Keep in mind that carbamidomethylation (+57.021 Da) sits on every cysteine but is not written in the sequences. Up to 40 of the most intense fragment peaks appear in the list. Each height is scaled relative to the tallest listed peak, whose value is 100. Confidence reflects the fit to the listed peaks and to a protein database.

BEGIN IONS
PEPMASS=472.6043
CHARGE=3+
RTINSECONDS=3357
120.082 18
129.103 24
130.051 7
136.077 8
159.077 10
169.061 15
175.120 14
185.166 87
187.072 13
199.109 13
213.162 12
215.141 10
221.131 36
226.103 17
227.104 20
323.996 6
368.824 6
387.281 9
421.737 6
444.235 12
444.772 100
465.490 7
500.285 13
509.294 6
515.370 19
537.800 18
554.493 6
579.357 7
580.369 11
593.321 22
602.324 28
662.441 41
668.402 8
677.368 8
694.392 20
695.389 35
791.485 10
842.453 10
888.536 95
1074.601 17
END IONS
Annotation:
y1 +R	175.120
y4 +KLV	515.370
y5 +F	662.441
y6 +E	791.485
y7 +P	888.536
y7²⁺	444.772
y8²⁺ +E	509.294
y9 +G	1074.601
y9²⁺	537.800
y10²⁺ +E	602.324
b2 +VI	213.162
y8-H2O²⁺	500.285
y10-H2O²⁺	593.321
a2	185.166
int EG-CO	159.077
int EG-H2O	169.061
int EG	187.072
int EP-CO	199.109
int EP	227.104
imm. F	120.082
Matches:
  VIEGEPEFKLVR, 0.99
Molecular formula: C65H106N16O19
Matched intensity: 69%
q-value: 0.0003
Precursor neutral mass: 1414.791 Da

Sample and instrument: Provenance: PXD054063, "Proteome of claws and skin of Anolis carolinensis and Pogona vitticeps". Species listed for the study: Anolis carolinensis and Pogona vitticeps. Sample details: material: back skin. The protein sample was treated with trypsin for digestion. The peptide ions were fragmented by HCD; the mass spectrometer was Orbitrap Exploris 480.